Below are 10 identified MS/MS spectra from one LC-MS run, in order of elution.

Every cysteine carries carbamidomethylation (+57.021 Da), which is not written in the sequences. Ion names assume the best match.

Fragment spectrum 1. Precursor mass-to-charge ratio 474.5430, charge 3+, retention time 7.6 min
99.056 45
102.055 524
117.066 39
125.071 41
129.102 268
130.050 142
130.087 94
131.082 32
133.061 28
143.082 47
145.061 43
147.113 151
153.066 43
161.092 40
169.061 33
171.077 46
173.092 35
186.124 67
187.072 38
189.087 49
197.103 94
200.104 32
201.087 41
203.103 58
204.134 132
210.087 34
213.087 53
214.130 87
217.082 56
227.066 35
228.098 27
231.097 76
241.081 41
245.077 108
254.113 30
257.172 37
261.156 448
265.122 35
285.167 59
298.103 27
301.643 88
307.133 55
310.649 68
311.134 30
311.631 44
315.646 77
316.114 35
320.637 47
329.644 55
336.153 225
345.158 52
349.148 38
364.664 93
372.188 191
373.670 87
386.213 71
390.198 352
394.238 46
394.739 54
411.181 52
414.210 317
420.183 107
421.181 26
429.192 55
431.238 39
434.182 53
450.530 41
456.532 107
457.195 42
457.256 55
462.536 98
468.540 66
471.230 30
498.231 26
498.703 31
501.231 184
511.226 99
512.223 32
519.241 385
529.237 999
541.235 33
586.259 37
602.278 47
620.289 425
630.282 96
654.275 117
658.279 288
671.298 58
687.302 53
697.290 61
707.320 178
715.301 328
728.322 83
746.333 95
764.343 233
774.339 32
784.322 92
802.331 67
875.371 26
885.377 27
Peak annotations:
* 99.056 = b2-NH3++
* 102.055 = Imm-E
* 117.066 = GS-CO internal
* 129.102 = y1-H2O+
* 130.087 = y1-NH3+
* 131.082 = y3++
* 145.061 = GS internal
* 147.113 = y1+
* 161.092 = ST-CO internal
* 169.061 = EG-H2O internal
* 171.077 = ST-H2O internal
* 173.092 = AE-CO internal
* 186.124 = y2-H2O+
* 187.072 = EG internal
* 189.087 = ST internal
* 197.103 = b2-NH3+
* 201.087 = AE internal
* 203.103 = TE-CO internal
* 204.134 = y2+
* 213.087 = TE-H2O internal
* 214.130 = b2+
* 217.082 = ED-CO internal
* 227.066 = ED-H2O internal
* 231.097 = TE internal
* 245.077 = ED internal
* 257.172 = a3+
* 261.156 = y3+
* 265.122 = b5++
* 285.167 = b3+
* 298.103 = AED-H2O internal
* 301.643 = y6-H2O++
* 310.649 = y6++
* 316.114 = AED internal
* 320.637 = b6-H2O++
* 329.644 = b6++
* 345.158 = y7-H2O++
* 349.148 = b7-H2O++
* 372.188 = y4-H2O+
* 373.670 = y8-H2O++
* 386.213 = a4+
* 390.198 = y4+
* 414.210 = b4+
* 468.540 = p-H2O+++
* 501.231 = y5-H2O+
* 511.226 = b5-H2O+
* 519.241 = y5+
* 529.237 = b5+
* 602.278 = y6-H2O+
* 620.289 = y6+
* 630.282 = a6+
* 658.279 = b6+
* 687.302 = a7+
* 697.290 = b7-H2O+
* 707.320 = y7+
* 715.301 = b7+
* 746.333 = y8-H2O+
* 764.343 = y8+
* 774.339 = a8+
* 784.322 = b8-H2O+
* 802.331 = b8+
* 875.371 = y9-H2O+
* 885.377 = b9-H2O+
Putative IDs:
1. GRAEDEGSTEEGGK: 99%
Precursor mass error: +0.4 ppm | Cleavages seen: 12 of 13 | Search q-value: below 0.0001 | Species: Mus musculus | Order not fixed by the main ion series: G1-R2

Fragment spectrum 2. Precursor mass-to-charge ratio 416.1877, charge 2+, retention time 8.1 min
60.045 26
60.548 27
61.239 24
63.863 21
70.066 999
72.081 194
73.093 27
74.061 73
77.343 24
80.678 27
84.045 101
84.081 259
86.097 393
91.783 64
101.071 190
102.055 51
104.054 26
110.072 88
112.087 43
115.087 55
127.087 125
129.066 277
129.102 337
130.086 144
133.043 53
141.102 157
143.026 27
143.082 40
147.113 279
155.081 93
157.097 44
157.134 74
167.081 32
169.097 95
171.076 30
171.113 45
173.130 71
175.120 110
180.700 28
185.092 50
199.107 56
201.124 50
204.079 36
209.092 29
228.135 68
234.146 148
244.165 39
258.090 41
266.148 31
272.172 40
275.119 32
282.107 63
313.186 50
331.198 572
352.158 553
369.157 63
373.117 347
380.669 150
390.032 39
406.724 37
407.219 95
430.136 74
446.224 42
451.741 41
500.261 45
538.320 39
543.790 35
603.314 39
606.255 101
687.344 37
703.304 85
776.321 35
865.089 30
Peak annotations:
* 60.045 = Imm-S
* 70.066 = Imm-P
* 84.081 = Imm-K-NH3
* 101.071 = a2+
* 127.087 = GP-CO internal
* 129.066 = b2+
* 129.102 = y1-H2O+
* 130.086 = y1-NH3+
* 133.043 = Imm-C(cam)
* 147.113 = y1+
* 155.081 = GP internal
* 157.097 = PS-CO internal
* 167.081 = PS-H2O internal
* 185.092 = PS internal
* 234.146 = y2+
* 258.090 = PC internal
* 313.186 = y3-H2O+
* 331.198 = y3+
* 352.158 = y6++
* 373.117 = PCD internal
* 380.669 = y7++
* 430.136 = GPCD internal
* 446.224 = y4+
* 606.255 = y5+
* 703.304 = y6+
Putative IDs:
1. AGPCDPSK: 99%
Precursor mass error: +1.9 ppm | Cleavages seen: 7 of 7 | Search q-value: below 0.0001 | Species: Mus musculus | Order not fixed by the main ion series: none

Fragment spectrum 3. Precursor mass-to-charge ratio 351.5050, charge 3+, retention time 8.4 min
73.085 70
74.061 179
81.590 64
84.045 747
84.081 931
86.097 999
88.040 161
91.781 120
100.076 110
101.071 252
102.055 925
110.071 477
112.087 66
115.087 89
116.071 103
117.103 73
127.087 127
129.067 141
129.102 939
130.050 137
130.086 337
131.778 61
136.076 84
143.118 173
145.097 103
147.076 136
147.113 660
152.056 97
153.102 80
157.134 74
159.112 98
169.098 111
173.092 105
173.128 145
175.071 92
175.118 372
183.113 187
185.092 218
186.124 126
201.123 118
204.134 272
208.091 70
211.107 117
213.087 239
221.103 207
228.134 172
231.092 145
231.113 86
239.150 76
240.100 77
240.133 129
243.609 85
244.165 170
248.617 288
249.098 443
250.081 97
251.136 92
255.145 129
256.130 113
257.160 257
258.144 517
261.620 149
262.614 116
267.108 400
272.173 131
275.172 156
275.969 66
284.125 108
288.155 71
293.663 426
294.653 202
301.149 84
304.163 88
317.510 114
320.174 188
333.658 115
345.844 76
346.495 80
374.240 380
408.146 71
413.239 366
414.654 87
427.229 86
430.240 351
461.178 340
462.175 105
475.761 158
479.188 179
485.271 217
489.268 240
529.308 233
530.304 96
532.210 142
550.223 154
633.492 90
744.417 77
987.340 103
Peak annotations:
* 74.061 = y1++
* 84.045 = Imm-E-H2O
* 84.081 = Imm-K-NH3
* 88.040 = Imm-D
* 101.071 = Imm-Q
* 102.055 = a1+
* 110.071 = Imm-H
* 129.102 = y1-H2O+
* 130.086 = y1-NH3+
* 147.113 = y1+
* 231.092 = b4-H2O++
* 240.100 = b4++
* 249.098 = b2-H2O+
* 257.160 = y2-H2O+
* 258.144 = y2-NH3+
* 267.108 = b2+
* 275.172 = y2+
* 284.125 = PDA internal
* 374.240 = y3+
* 461.178 = b4-H2O+
* 479.188 = b4+
* 485.271 = y4-H2O+
* 532.210 = b5-H2O+
* 550.223 = b5+
Putative IDs:
1. EHPDAEVQK: 99%
Precursor mass error: -0.3 ppm | Cleavages seen: 6 of 8 | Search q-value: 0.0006 | Species: Mus musculus | Order not fixed by the main ion series: E1-H2, P3-D4

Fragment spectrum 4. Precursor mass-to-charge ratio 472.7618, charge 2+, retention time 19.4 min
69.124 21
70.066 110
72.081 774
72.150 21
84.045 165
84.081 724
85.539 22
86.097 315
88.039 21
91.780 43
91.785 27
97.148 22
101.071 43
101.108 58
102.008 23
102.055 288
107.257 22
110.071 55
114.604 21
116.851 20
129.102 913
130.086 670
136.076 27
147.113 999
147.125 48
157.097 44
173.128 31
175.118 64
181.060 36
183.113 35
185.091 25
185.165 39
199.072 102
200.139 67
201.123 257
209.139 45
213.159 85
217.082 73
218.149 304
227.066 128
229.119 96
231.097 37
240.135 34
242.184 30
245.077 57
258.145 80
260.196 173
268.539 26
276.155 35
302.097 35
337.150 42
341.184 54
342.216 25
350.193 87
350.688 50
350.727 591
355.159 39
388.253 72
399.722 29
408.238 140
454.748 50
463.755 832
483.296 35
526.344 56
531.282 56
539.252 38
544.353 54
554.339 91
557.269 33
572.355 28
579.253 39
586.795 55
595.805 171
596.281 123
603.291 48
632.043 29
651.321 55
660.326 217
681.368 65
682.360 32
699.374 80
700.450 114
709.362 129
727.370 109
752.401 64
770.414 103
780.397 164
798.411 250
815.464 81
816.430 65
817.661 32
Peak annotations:
* 72.081 = Imm-V
* 84.045 = Imm-E-H2O
* 84.081 = Imm-K-NH3
* 86.097 = Imm-L/I
* 88.039 = Imm-D
* 101.108 = Imm-K
* 102.055 = a1+
* 129.102 = y1-H2O+
* 130.086 = y1-NH3+
* 147.113 = y1+
* 157.097 = GV internal
* 200.139 = y2-H2O+
* 201.123 = y2-NH3+
* 217.082 = a2+
* 218.149 = y2+
* 227.066 = b2-H2O+
* 245.077 = b2+
* 302.097 = b3+
* 342.216 = y7-NH3++
* 350.727 = y7++
* 388.253 = y4+
* 399.722 = y8-NH3++
* 408.238 = y8++
* 463.755 = p-H2O++
* 539.252 = b5-H2O+
* 544.353 = y5+
* 557.269 = b5+
* 596.281 = b6-H2O+
* 699.374 = a7+
* 700.450 = y7+
* 709.362 = b7-H2O+
* 727.370 = b7+
* 770.414 = a8+
* 780.397 = b8-H2O+
* 798.411 = b8+
* 815.464 = y8+
Putative IDs:
1. EDGVRGLAK: 99%
Precursor mass error: +0.4 ppm | Cleavages seen: 7 of 8 | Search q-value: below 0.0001 | Species: Mus musculus | Order not fixed by the main ion series: G6-L7

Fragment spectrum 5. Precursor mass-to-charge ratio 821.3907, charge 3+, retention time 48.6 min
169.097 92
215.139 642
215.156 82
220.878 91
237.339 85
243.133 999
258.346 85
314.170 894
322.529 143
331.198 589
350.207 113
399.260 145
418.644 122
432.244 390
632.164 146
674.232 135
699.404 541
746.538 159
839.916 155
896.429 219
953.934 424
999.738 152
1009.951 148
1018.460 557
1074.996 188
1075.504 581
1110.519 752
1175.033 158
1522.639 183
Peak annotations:
* 169.097 = AP internal
* 215.139 = a2+
* 243.133 = b2+
* 314.170 = b3+
* 331.198 = y3+
* 350.207 = y7++
* 432.244 = y4+
* 699.404 = y7+
* 896.429 = y18++
* 953.934 = y19++
* 1009.951 = y20-NH3++
* 1018.460 = y20++
* 1074.996 = y21++
* 1110.519 = y22++
* 1175.033 = y23++
Putative IDs:
1. LEAIEDDSGRETDSSSAPAVTPSK: 90%
Precursor mass error: +1.9 ppm | Cleavages seen: 9 of 23 | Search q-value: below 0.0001 | Species: Mus musculus | Order not fixed by the main ion series: D7-A17, P18-V20, P22-K24

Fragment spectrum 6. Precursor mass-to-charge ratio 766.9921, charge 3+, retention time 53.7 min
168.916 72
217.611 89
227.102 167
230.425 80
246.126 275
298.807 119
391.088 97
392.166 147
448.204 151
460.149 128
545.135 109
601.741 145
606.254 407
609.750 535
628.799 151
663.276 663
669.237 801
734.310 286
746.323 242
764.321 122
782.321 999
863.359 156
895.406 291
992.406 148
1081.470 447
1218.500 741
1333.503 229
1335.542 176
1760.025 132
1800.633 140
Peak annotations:
* 227.102 = PE internal
* 448.204 = b9++
* 460.149 = PSCD internal
* 606.254 = y5+
* 609.750 = y11++
* 663.276 = y6+
* 669.237 = b7+
* 734.310 = y7+
* 764.321 = b8-H2O+
* 782.321 = b8+
* 863.359 = y8+
* 895.406 = b9+
* 992.406 = y9+
* 1081.470 = b11+
* 1218.500 = y11+
* 1333.503 = y12+
Putative IDs:
1. HAAGCGDIIADPEEEAGPSCDK: 90%
Precursor mass error: +0.7 ppm | Cleavages seen: 10 of 21 | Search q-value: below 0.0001 | Species: Mus musculus | Order not fixed by the main ion series: H1-D7, P12-E13, P18-K22

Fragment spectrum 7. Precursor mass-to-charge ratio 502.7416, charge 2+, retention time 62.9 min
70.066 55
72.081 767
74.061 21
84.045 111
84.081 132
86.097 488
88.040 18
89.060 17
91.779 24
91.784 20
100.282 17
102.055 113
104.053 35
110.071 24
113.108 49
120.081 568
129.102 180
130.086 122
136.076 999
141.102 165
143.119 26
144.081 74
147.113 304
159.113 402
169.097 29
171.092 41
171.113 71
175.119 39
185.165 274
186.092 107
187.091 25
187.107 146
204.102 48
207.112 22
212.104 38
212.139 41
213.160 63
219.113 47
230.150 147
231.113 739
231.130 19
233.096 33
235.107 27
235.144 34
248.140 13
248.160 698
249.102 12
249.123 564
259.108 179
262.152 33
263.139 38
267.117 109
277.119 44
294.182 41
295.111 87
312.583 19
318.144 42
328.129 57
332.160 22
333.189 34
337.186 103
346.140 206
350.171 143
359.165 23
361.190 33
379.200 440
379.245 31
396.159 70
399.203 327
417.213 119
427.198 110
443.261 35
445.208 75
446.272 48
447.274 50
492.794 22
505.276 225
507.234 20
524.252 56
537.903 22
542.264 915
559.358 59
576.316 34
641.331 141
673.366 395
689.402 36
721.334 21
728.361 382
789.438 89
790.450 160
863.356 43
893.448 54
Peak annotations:
* 72.081 = Imm-V
* 74.061 = Imm-T
* 84.045 = Imm-E-H2O
* 84.081 = Imm-K-NH3
* 102.055 = a1+
* 104.053 = Imm-M
* 120.081 = Imm-F
* 129.102 = y1-H2O+
* 130.086 = y1-NH3+
* 136.076 = Imm-Y
* 147.113 = y1+
* 159.113 = SV-CO internal
* 169.097 = SV-H2O internal
* 187.107 = SV internal
* 207.112 = FS-CO internal
* 230.150 = y2-H2O+
* 233.096 = MT internal
* 235.107 = FS internal
* 235.144 = VY-CO internal
* 248.160 = y2+
* 249.123 = a2+
* 259.108 = b2-H2O+
* 263.139 = VY internal
* 267.117 = YM-CO internal
* 277.119 = b2+
* 295.111 = YM internal
* 332.160 = SVY-H2O internal
* 346.140 = b3-H2O+
* 350.171 = SVY internal
* 361.190 = y3-H2O+
* 379.200 = y3+
* 396.159 = YMT internal
* 445.208 = b4-H2O+
* 524.252 = y4-H2O+
* 542.264 = y4+
* 641.331 = y5+
* 728.361 = y6+
Putative IDs:
1. EFSVYMTK: 99%
Precursor mass error: +0.2 ppm | Cleavages seen: 6 of 7 | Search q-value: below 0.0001 | Species: Mus musculus | Order not fixed by the main ion series: E1-F2

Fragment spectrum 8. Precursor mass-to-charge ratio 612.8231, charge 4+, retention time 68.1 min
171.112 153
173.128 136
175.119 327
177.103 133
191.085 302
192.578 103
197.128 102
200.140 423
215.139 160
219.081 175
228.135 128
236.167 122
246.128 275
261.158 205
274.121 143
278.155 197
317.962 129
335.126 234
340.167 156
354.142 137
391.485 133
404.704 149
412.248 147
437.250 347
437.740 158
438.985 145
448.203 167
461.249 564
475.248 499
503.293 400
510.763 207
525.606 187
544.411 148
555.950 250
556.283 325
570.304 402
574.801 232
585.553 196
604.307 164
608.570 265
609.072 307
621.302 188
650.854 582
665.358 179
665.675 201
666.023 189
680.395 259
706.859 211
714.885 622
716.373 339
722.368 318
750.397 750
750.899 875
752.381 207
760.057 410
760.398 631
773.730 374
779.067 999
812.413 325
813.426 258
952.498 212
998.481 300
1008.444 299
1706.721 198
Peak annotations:
* 171.112 = b2+
* 175.119 = y1+
* 228.135 = GLG internal
* 437.250 = y7++
* 475.248 = b9++
* 503.293 = y4+
* 510.763 = b10++
* 574.801 = b11++
* 608.570 = p-NH3++++
* 650.854 = y11++
* 714.885 = y12++
* 722.368 = y19+++
* 750.397 = y13++
* 750.899 = y13++ M+1
* 760.057 = y20+++
* 760.398 = y20+++ M+1
* 779.067 = y21+++
* 812.413 = b8+
Putative IDs:
1. LGLGDREAHAQALQDRVDSLQR: 90%
Precursor mass error: +0.1 ppm | Cleavages seen: 10 of 21 | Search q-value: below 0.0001 | Species: Mus musculus | Order not fixed by the main ion series: G4-A8, A12-D15, R16-D18, S19-Q21

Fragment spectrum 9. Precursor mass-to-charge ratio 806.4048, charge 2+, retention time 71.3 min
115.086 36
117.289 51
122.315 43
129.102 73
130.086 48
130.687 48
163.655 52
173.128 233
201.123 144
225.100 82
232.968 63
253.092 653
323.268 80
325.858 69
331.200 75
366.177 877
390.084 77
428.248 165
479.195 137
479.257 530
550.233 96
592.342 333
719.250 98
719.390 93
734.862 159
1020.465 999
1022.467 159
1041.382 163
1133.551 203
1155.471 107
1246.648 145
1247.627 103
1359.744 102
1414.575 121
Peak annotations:
* 129.102 = y1-H2O+
* 130.086 = y1-NH3+
* 225.100 = a2+
* 253.092 = b2+
* 366.177 = b3+
* 479.257 = b4+
* 592.342 = b5+
* 1020.465 = y9+
* 1133.551 = y10+
* 1246.648 = y11+
Putative IDs:
1. DHLLIPVSNSEMEK: 90%
Precursor mass error: -1.5 ppm | Cleavages seen: 4 of 13 | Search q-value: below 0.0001 | Species: Mus musculus | Order not fixed by the main ion series: D1-H2, P6-K14

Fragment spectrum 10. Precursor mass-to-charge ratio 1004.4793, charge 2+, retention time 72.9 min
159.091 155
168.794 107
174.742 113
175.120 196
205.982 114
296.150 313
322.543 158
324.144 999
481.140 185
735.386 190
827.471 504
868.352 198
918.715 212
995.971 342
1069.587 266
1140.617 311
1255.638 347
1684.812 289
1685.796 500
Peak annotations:
* 159.091 = Imm-W
* 175.120 = y1+
* 296.150 = a2+
* 324.144 = b2+
* 827.471 = y7+
* 868.352 = b6+
* 995.971 = p-NH3++
* 1069.587 = y9+
* 1140.617 = y10+
* 1255.638 = y11+
* 1684.812 = y14+
Putative IDs:
1. HWNEWDANQPQLQSVR: 90%
Precursor mass error: +4.6 ppm | Cleavages seen: 6 of 15 | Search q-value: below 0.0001 | Species: Mus musculus | Order not fixed by the main ion series: H1-W2, N3-W5, N8-Q9, P10-V15

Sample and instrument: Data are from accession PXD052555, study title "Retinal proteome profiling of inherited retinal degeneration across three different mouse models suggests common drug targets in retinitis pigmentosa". The sample is from Mus musculus. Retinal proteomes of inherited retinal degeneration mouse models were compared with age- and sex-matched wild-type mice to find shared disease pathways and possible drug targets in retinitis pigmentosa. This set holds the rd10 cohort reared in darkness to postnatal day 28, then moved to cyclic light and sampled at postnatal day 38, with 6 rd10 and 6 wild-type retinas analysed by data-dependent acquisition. Experimental condition: material: retina; genotype: wild type; health: healthy; time: postnatal day 38; setting: dark rearing to postnatal day 28, then cyclic light rearing for 9 days; sex: male. The enzyme used for digestion was trypsin. The measurements used Q Exactive as the mass spectrometer and HCD for fragmentation.